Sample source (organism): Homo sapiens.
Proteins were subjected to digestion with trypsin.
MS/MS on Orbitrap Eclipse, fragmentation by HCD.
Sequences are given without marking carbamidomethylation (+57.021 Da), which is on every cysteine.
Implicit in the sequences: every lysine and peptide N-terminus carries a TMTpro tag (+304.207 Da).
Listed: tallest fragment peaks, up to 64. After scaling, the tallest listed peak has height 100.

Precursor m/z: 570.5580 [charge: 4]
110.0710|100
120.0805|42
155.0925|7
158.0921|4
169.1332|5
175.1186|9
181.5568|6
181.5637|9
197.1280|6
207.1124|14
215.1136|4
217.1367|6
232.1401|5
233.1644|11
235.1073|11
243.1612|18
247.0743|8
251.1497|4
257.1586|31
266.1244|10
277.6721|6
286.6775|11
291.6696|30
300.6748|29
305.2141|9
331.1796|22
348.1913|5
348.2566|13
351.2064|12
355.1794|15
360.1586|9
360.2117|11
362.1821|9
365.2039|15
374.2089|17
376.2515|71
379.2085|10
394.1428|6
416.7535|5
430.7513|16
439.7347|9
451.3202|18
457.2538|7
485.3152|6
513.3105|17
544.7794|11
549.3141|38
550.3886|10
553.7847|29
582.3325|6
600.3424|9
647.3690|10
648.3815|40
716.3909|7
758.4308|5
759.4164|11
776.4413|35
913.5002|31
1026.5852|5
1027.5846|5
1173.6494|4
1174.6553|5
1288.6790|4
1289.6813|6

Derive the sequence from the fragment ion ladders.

The precursor's neutral mass is 2278.203 Da, given m/z 570.5580 and charge 4+.

The y ions, taken from the C-terminus, build up from water plus a proton (19.018):
y1 175.1186: +156.1008 = R
y2 232.1401: +57.0215 = G
y3 379.2085: +147.0684 = F
y5 549.3141: +170.1056 = a gap that could be A + V, or G + L/I
y6 648.3815: +99.0674 = V
y7 776.4413: +128.0598 = Q
y8 913.5002: +137.0589 = H
y9 1026.5852: +113.0850 = L/I
y10 1173.6494: +147.0642 = F
y11 1288.6790: +115.0296 = D
Final y -> MH+: 990.53 = an unread stretch

Starting from a proton (1.007), the b series reads from the N-terminus:
b1 376.2515: +375.2442 = A with the terminal +304.21
b2 513.3105: +137.0590 = H
b3 600.3424: +87.0319 = S

The complement of y 1288.6790 lies 391.20 from b 600.3424: an unread stretch

Sequence with mass gaps: AHS{391.20}DFLHQV{170.1056}FGR. L is written for L/I.

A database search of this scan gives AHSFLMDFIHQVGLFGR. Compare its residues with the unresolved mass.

391.20: FLM, 391.193 by calculation
170.1056: GL, 170.106 by calculation
The peptide's calculated mass is 2278.201 Da.

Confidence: 0.99
Fragment annotation: 110.0710 = imm H | 120.0805 = imm F | 158.0921 = y1-NH3 | 175.1186 = y1 | 207.1124 = internal-SF-CO | 215.1136 = y2-NH3 | 232.1401 = y2 | 235.1073 = internal-SF | 247.0743 = internal-MD | 251.1497 = internal-IH | 257.1586 = b2^2 | 266.1244 = internal-HQ | 291.6696 = b3-H2O^2 | 300.6748 = b3^2 | 305.2141 = whole tag | 348.1913 = internal-SFL | 348.2566 = a1 | 360.1586 = internal-LMD | 362.1821 = y3-NH3 | 365.2039 = b4-H2O^2 | 374.2089 = b4^2 | 376.2515 = b1 | 379.2085 = y3 | 394.1428 = internal-MDF | 430.7513 = b5^2 | 457.2538 = y8^2 | 485.3152 = a2 | 513.3105 = b2 | 544.7794 = b7-H2O^2 | 549.3141 = y5 | 553.7847 = b7^2 | 582.3325 = b3-H2O | 600.3424 = b3 | 648.3815 = y6 | 759.4164 = y7-NH3 | 776.4413 = y7 | 913.5002 = y8 | 1026.5852 = y9 | 1027.5846 = y9+i | 1173.6494 = y10 | 1174.6553 = y10+i | 1288.6790 = y11 | 1289.6813 = y11+i